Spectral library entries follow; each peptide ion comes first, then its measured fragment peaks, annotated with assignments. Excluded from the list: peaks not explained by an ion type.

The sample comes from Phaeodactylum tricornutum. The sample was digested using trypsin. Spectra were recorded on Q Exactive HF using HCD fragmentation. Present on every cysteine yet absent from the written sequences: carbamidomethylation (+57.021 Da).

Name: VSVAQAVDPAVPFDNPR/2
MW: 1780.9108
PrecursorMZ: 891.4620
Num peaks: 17
101.072 9 imm Q
120.081 13 imm F
175.120 18 y_1
187.108 10 b_2
200.104 21 AQ internal
258.146 9 SVA internal
268.165 20 b_3-H2O
271.142 9 AQA internal
272.173 11 y_2
299.174 12 VAQ internal
369.187 5 y_3-NH3
386.216 27 y_3
745.365 45 y_6
1012.524 100 y_9
1127.549 13 y_10
1128.555 13 y_10 iso1
1226.614 5 y_11
Conf.: confident

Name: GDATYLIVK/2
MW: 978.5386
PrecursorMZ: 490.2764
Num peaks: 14
129.103 63 y_1-H2O
130.086 51 y_1-NH3
136.076 100 imm Y
145.061 34 a_2
147.113 82 y_1
173.056 39 b_2
244.093 16 b_3
246.181 55 y_2
359.266 27 y_3
378.203 37 TYL internal
390.238 16 YLI internal
449.241 18 ATYL internal
472.351 21 y_4
635.413 36 y_5
Conf.: confident

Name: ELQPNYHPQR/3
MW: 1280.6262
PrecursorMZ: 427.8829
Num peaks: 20
101.071 36 imm Q
102.055 13 a_1
110.072 50 imm H
136.075 16 imm Y
158.092 8 y_1-NH3
175.119 54 y_1
212.103 31 PN internal
215.139 32 a_2
225.123 16 b_2-H2O
226.118 19 QP internal
242.150 8 LQ internal
269.148 10 y_4^2+
375.165 9 PNY internal
383.203 12 y_3-NH3
400.230 100 y_3
456.230 10 y_7^2+
511.744 8 y_8-NH3^2+
537.292 28 y_4
700.351 17 y_5
814.398 23 y_6
Conf.: confident